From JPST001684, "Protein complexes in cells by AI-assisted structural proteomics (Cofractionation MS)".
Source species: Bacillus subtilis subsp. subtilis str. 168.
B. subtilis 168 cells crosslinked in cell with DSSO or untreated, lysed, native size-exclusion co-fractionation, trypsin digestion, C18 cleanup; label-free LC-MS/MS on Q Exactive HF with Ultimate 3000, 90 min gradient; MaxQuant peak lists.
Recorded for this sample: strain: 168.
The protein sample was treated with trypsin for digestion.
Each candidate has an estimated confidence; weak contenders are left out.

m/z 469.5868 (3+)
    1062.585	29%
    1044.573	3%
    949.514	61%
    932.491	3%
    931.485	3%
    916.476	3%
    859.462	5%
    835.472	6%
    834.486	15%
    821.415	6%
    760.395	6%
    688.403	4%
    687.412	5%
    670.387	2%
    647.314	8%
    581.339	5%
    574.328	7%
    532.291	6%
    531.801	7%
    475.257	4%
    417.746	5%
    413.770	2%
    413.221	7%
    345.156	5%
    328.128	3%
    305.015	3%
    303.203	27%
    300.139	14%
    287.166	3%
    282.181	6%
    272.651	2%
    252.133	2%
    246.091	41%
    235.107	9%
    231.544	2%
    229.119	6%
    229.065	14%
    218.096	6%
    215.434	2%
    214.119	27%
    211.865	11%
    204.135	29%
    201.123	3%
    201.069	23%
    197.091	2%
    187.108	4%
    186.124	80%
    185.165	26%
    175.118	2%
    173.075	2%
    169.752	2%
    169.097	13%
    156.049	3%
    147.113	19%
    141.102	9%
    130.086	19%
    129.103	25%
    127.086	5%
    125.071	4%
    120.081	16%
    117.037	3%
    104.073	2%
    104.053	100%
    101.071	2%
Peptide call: MNVIDFLRDVGK
Confidence in the match: 99%
Modified residues: none
Monoisotopic mass: 1405.7388 Da
Mass error: -0.1 ppm
Intensity explained: 74%
Bonds covered: 9 of 11
Protein's organism: Bacillus subtilis
Neutral mass: 1405.739 Da
Residues the ladder does not order: M1-N2, R8-D9
Assigned peaks:
| m/z | ion |
|---|---|
| 104.053 | M immonium |
| 186.124 | y2-H2O+ |
| 949.514 | y8+ |
| 246.091 | b2+ |
| 1062.585 | y9+ |
| 204.135 | y2+ |
| 303.203 | y3+ |
| 214.119 | internal-NV |
| 129.103 | y1-H2O+ |
| 147.113 | y1+ |
| 130.086 | y1-NH3+ |
| 120.081 | F immonium |
| 834.486 | y7+ |
| 229.065 | b2-NH3+ |
| 574.328 | y5+ |
| 531.801 | y9++ |
| 218.096 | a2+ |
| 532.291 | internal-DFLR |
| 229.119 | internal-ID |
| 581.339 | y10++ |
| 345.156 | b3+ |
| 687.412 | y6+ |
| 417.746 | y7++ |
| 475.257 | y8++ |
| 187.108 | y2-NH3+ |
| 201.123 | internal-ID-CO |
| 932.491 | y8-NH3+ |
| 328.128 | b3-NH3+ |
| 1044.573 | y9-H2O+ |
| 670.387 | y6-NH3+ |